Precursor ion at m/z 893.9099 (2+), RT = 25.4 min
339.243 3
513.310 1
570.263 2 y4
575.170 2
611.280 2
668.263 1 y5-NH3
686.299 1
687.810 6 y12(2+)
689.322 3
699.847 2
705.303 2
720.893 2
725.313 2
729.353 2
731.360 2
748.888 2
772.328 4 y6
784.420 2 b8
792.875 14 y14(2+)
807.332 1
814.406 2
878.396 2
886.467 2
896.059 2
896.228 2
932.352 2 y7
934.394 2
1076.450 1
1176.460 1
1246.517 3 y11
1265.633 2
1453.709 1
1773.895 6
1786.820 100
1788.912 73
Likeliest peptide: SDPLKATAAC(cam)SDYMTR, strong
PTMs: carbamidomethylation on C10
Molecular formula: C73H119N21O27S2
Theoretical neutral mass: 1785.8026 Da
Share of listed intensity explained: 13%
Bond coverage: 7 of 15
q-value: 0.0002
Protein: Membrane-bound lytic murein transglycosylase D (SAMN05444388_108155, A0A1M5RI78)
Residues: 203-218
Organism: Flavobacterium johnsoniae
Observed mass: 1785.805 Da
Order not fixed by the main ion series: S1-D2, P3-L4, A6-A8, S11-D12, Y13-R16

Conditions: Sample origin: Flavobacterium johnsoniae. Proteolysis was carried out with trypsin. Spectrometer: timsTOF Pro.